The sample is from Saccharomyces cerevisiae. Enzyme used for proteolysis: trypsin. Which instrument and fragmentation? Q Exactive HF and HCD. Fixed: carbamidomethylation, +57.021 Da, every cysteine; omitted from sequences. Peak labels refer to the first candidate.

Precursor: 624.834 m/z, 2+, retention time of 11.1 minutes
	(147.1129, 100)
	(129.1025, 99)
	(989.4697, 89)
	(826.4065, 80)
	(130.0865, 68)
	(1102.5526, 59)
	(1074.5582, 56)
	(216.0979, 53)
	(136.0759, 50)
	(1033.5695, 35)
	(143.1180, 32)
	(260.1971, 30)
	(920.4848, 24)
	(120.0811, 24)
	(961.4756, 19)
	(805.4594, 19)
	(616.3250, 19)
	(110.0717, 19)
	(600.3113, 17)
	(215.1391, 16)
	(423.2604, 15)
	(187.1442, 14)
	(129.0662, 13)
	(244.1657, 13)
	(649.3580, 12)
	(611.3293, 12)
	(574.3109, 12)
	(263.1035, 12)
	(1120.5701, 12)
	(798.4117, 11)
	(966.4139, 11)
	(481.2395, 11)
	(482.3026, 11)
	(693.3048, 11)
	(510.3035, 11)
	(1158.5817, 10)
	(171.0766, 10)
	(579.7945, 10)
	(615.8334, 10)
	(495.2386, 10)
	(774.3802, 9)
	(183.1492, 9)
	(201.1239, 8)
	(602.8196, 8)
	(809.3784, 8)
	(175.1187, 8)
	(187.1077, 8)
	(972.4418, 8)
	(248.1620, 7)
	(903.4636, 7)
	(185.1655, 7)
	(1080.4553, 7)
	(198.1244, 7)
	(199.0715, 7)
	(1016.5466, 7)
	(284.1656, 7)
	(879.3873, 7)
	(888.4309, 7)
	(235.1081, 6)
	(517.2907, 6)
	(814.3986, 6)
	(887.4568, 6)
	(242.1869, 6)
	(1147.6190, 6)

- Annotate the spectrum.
  - 129.1025: y1-18
- 130.0865: y1-17
- 136.0759: Imm-Y
- 147.1129: y1
- 199.0715: b2-17
- 216.0979: b2
- 242.1869: y2-18
- 260.1971: y2
- 423.2604: y3
- 495.2386: b8^2
- 517.2907: y8^2
- 574.3109: y9^2
- 600.3113: b5
- 615.8334: prec-18^2
- 616.3250: prec-17^2
- 649.3580: y5
- 798.4117: a7
- 805.4594: y6
- 809.3784: b7-17
- 826.4065: b7
- 903.4636: y7-17
- 920.4848: y7
- 961.4756: a8
- 972.4418: b8-17
- 989.4697: b8
- 1016.5466: y8-17
- 1033.5695: y8
- 1074.5582: a9
- 1102.5526: b9
- 1147.6190: y9

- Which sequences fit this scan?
  TNLDRPEYLK, 99%